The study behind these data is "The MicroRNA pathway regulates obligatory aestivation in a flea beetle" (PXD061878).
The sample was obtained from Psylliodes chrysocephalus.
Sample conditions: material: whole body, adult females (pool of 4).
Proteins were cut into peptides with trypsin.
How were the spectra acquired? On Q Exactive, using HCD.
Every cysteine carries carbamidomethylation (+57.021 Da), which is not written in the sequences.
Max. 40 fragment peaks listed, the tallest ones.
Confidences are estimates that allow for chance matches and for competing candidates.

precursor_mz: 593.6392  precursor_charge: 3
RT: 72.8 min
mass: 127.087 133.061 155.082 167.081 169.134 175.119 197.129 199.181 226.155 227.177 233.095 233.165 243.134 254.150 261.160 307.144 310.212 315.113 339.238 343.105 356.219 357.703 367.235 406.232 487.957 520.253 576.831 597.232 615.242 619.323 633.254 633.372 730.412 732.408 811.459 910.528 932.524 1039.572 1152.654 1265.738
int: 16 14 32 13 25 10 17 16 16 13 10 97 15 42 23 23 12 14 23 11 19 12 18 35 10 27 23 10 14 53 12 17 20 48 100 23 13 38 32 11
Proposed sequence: EMAETAITSLIVNVCK [probable, 90%]
Modifications: only the fixed ones
Mass error: +0.2 ppm
Explained intensity: 21%
Bonds covered: 6 of 15
Measured neutral mass: 1777.896 Da
Residues the ladder does not order: E1-A6, I7-T8, S9-L10, N13-V14, C15-K16
Annotated peaks:
  619.32 y5
  732.41 y6
  520.25 y4
  307.14 y2
  615.24 b6-H2O
  932.52 y8
  633.25 b6
  233.10 a2